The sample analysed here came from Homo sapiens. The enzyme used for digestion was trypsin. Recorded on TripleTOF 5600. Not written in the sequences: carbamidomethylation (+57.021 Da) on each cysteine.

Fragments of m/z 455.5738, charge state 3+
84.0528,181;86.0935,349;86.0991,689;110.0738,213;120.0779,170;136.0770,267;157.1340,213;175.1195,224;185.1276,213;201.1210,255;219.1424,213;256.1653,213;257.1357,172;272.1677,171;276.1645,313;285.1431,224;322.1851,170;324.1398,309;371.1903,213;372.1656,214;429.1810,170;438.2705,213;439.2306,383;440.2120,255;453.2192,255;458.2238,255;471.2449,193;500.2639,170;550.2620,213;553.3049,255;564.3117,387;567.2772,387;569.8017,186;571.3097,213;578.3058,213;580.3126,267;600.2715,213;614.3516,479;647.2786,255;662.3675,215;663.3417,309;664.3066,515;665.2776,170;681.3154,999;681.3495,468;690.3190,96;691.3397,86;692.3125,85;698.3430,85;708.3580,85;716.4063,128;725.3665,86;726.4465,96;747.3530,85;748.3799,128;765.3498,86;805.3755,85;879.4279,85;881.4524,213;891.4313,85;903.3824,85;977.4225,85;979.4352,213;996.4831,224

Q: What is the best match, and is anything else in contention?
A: IAAIDSLNQYTR [99%]

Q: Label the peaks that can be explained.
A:
mz,ion
86.0991,Imm-L/I
664.3066,y(5)-NH3+
567.2772,y(4)+
439.2306,y(3)+
276.1645,y(2)+
136.0770,Imm-Y
553.3049,b(6)-H2O+
175.1195,y(1)+
996.4831,y(8)+
881.4524,y(7)+
157.1340,a(2)+
185.1276,b(2)+
256.1653,b(3)+
371.1903,int. AAID
550.2620,y(4)-NH3+
571.3097,b(6)+
979.4352,y(8)-NH3+